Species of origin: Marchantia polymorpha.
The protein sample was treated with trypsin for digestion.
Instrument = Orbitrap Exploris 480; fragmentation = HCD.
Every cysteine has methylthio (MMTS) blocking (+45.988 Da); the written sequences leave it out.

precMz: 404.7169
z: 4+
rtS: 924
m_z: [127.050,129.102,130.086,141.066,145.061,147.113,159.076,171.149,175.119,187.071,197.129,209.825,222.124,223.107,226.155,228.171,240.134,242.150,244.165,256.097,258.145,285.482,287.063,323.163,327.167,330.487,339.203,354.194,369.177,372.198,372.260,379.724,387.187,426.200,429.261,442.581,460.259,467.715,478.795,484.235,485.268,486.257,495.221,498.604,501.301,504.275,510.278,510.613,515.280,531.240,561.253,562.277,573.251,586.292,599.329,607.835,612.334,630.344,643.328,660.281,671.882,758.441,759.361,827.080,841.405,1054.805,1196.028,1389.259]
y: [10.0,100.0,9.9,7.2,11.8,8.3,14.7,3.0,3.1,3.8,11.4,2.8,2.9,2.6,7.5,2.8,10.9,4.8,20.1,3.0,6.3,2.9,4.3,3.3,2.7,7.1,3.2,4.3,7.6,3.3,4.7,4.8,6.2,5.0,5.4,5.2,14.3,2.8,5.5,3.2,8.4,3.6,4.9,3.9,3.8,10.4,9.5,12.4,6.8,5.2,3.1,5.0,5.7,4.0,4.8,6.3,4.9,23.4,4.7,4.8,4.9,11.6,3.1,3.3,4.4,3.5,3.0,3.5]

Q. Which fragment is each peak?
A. 147.113 is y1, 244.165 is y2, 372.260 is y3, 501.301 is y4, 630.344 is y5, 758.441 is y6, 379.724 is y6++, 429.261 is y7++, 478.795 is y8++, 607.835 is y10++, 671.882 is y11++, 510.278 is y13+++, 145.061 is b2, 531.240 is b5, 660.281 is b6, 129.102 is y1-H2O, 130.086 is y1-NH3, 226.155 is y2-H2O, 242.150 is y4-H2O++, 612.334 is y5-H2O, 127.050 is b2-H2O, 369.177 is internal-EKE-H2O, 387.187 is internal-EKE, 486.257 is internal-KEEV, 515.280 is internal-KEEK, 510.613 is y13+++ isotope

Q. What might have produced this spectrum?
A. SGEKEEVVKEEKPK
Certainty: secure